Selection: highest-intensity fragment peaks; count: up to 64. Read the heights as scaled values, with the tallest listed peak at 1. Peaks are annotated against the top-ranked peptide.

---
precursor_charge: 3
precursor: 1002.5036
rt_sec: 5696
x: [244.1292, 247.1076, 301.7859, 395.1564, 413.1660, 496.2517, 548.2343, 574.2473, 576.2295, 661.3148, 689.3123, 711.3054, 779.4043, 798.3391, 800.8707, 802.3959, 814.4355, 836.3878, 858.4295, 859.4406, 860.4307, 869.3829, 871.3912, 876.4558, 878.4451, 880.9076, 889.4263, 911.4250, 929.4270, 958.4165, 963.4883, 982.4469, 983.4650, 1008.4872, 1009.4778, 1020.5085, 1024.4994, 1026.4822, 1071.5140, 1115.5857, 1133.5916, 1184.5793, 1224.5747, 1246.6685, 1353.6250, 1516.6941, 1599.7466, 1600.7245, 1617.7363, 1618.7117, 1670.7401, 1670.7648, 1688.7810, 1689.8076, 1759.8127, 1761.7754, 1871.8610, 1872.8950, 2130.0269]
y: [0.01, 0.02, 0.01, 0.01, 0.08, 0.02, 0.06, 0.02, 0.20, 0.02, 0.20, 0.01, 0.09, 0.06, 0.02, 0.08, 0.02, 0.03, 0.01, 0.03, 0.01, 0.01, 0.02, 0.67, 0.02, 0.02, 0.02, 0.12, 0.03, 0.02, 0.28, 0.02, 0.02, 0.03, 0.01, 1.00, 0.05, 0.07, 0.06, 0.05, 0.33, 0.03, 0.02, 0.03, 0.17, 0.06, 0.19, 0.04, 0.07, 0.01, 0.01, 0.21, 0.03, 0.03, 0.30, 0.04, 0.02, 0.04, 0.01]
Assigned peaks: 244.13 -> internal TAA, 395.16 -> b4-H2O, 413.17 -> b4, 496.25 -> y4, 548.23 -> a5, 576.23 -> b5, 661.31 -> a6, 689.31 -> b6, 779.40 -> y7, 802.40 -> b7, 836.39 -> b15-NH3 2+, 876.46 -> y8, 889.43 -> b8, 963.49 -> y9, 1008.49 -> b9-H2O, 1020.51 -> y10, 1026.48 -> b9, 1115.59 -> y11-H2O, 1133.59 -> y11, 1224.57 -> b11, 1246.67 -> y12, 1353.63 -> b12, 1516.69 -> b13, 1600.72 -> b14-NH3, 1617.74 -> b14, 1670.76 -> b15-H2O, 1688.78 -> b15, 1759.81 -> b16, 1872.90 -> b17, 2130.03 -> b20
Best hit: (pyro)-QVSDYILSHPTEYTAAILGSPPSVYASR, firm
Chemical formula: C136H205N33O44
Monoisotopic mass: 3004.4818 Da
Bond coverage: 18 of 27
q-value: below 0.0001
Observed mass: 3004.489 Da
Order taken from the database: Q1-D4, P10-T11, P22-V24, Y25-R28

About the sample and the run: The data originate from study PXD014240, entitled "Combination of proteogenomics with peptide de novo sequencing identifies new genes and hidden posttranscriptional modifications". The sample material stems from Sordaria macrospora. The sample: strain: R19027 (wild type); genotype: wild type; genome: PRJNA391581; material: mycelium; time: 7 days; medium: BMM liquid medium; method: trypsin digestion, pH 8. The proteins had been digested by trypsin.